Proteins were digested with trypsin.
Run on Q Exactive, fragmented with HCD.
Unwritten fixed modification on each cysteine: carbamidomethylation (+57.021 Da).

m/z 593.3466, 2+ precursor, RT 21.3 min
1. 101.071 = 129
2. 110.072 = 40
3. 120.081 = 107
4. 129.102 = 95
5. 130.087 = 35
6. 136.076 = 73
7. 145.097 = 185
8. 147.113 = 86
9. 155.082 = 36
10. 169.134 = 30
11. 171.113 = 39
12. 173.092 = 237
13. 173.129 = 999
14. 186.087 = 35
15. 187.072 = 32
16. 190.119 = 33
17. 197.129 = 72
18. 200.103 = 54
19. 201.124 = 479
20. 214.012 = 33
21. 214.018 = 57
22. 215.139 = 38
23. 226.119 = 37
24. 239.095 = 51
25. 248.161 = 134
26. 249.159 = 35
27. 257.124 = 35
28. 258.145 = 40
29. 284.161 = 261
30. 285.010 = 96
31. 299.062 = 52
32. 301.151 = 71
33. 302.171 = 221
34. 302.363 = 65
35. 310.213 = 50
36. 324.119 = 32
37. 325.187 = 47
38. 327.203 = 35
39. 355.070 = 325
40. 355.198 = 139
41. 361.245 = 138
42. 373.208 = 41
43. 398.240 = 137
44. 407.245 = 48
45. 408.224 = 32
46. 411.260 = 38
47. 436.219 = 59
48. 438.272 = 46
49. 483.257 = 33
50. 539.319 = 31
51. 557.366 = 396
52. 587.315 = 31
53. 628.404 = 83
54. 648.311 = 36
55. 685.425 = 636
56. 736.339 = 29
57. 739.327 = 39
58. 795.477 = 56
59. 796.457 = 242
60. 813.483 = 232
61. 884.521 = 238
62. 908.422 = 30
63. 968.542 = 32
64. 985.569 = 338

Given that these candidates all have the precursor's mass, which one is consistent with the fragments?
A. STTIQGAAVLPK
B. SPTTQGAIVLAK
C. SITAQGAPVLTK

C - SITAQGAPVLTK.

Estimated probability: 0.99
Fragment matches: 173.129 is a2; 685.425 is y7; 201.124 is b2; 557.366 is y5; 985.569 is y10; 284.161 is b3-H2O; 796.457 is y8-NH3; 884.521 is y9; 173.092 is int. TA; 813.483 is y8; 302.171 is b3; 145.097 is int. TA-CO; 355.198 is b4-H2O; 361.245 is y3; 398.240 is y8-H2O²⁺; 248.161 is y2; 101.071 is immonium Q; 129.102 is y1-H2O; 147.113 is y1; 628.404 is y6; 197.129 is int. PV; 301.151 is int. TAQ; 795.477 is y8-H2O; 200.103 is int. AQ; 310.213 is int. PVL; 407.245 is y8²⁺; 325.187 is int. GAPV; 373.208 is b4; 411.260 is int. PVLT; 215.139 is int. IT; 226.119 is int. GAP; 155.082 is int. TA-H2O; 257.124 is int. AQG; 130.087 is y1-NH3; 186.087 is int. QG; 483.257 is b5-H2O; 968.542 is y10-NH3; 169.134 is int. PV-CO